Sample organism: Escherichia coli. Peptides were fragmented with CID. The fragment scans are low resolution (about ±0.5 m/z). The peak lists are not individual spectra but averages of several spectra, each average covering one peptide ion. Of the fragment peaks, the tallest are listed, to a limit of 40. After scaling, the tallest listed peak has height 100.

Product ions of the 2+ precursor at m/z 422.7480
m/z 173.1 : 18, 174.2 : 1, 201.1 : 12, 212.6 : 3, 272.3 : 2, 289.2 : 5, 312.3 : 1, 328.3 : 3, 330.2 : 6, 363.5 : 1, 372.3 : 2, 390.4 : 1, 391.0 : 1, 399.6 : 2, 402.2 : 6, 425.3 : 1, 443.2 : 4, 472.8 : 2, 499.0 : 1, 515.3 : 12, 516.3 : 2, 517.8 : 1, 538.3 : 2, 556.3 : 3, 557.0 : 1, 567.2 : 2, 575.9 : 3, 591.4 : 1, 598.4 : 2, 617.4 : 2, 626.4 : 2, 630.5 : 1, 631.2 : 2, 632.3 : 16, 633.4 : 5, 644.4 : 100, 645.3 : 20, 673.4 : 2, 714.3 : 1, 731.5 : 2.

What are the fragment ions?
173.1 = a2, 201.1 = b2, 289.2 = y2, 330.2 = b3, 402.2 = y3, 443.2 = b4, 515.3 = y4, 516.3 = y4 13C, 556.3 = b5, 644.4 = y5, 645.3 = y5 13C

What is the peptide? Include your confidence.
TVELLNR
Posterior probability: 99%